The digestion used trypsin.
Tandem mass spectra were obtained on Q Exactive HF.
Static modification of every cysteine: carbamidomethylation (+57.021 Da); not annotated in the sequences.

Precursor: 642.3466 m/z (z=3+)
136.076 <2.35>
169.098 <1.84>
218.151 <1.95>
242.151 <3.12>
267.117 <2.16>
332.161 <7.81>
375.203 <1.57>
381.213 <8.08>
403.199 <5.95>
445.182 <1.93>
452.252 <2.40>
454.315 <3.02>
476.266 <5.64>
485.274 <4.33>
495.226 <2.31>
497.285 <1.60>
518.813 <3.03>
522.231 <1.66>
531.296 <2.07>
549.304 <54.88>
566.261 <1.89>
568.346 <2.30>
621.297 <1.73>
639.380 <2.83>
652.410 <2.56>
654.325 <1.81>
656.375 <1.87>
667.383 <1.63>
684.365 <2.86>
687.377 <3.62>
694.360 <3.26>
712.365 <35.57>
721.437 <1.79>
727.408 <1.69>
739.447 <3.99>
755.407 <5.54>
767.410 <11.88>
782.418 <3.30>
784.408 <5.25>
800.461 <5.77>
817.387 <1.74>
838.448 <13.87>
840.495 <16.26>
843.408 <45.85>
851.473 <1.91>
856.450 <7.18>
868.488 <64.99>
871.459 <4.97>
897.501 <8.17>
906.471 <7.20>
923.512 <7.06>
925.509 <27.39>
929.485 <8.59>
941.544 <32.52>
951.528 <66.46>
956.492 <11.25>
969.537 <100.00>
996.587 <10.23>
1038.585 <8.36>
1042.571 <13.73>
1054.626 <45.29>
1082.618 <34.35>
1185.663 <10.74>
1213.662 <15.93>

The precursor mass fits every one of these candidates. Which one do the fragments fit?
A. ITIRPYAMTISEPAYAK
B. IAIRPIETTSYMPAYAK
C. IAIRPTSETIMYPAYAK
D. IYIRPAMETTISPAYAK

Candidate C. Matches (b and y ions) = 5 for A, 8 for B, 16 for C and 7 for D.

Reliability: 99%
Peak labels:
y2: 218.151
y3: 381.213
y4: 452.252
y5: 549.304
y6: 712.365
y7: 843.408
y8: 956.492
y16^2: 906.471
b4: 454.315
b6: 652.410
b7: 739.447
b8: 868.488
b9: 969.537
b9^2: 485.274
b10: 1082.618
b11: 1213.662
b7-H2O: 721.437
b8-NH3: 851.473
b9-H2O: 951.528
b9-H2O^2: 476.266
a8: 840.495
a9: 941.544
a10: 1054.626
a11: 1185.663
PA internal: 169.098
YPA internal: 332.161
PAYA internal: 403.199
YPAY internal: 495.226
imm(Y): 136.076